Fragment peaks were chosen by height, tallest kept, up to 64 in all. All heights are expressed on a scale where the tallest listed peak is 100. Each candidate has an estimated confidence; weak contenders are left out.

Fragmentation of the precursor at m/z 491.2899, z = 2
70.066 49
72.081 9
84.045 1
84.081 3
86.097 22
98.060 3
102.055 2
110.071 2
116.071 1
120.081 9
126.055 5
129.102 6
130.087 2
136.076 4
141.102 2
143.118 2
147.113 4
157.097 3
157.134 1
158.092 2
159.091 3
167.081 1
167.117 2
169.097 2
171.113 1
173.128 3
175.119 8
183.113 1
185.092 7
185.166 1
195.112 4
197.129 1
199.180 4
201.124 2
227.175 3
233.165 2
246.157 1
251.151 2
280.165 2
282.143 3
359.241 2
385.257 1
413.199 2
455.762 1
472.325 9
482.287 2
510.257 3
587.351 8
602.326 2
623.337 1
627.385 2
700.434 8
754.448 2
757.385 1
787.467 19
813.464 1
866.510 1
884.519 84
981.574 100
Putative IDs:
#1 PPSLDLLAR (99%)
Molecular formula: C44H76N12O13
Theoretical neutral mass: 980.5655 Da
Precursor mass error: -0.2 ppm
Intensity explained: 81%
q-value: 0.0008
Specificity: one end was not made by the enzyme
Order not shown by the fragments: none
Explained peaks:
- 175.119: y1 +R
- 246.157: y2 +A
- 359.241: y3 +L
- 472.325: y4 +L
- 587.351: y5 +D
- 700.434: y6 +L
- 787.467: y7 +S
- 884.519: y8 +P
- 195.112: b2 +PP
- 282.143: b3 +S
- 510.257: b5 +LD
- 623.337: b6 +L
- 158.092: y1-17
- 866.510: y8-18
- 167.117: a2
- 482.287: precursor-18(2+)
- 981.574: precursor
- 157.097: PS-28 internal
- 167.081: PS-18 internal
- 173.128: SL-28 internal
- 183.113: SL-18 internal
- 185.092: PS internal
- 199.180: LL-28 internal
- 201.124: SL internal
- 227.175: LL internal
- 70.066: imm(P)
- 86.097: imm(L/I)

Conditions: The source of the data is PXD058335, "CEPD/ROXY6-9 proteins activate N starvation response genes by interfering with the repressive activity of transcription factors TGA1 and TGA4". organism=Arabidopsis thaliana. Sample conditions: strain: Col-0; material: root; treatment: biotin 150 µM, 1 h; extract: streptavidin pull-down of biotinylated proteins. Peptides were produced with trypsin as the protease. The experiment used Q Exactive HF as its mass spectrometer. These are deconvoluted peaks, so an ion of higher charge, the precursor included, can appear at its 1+ m/z.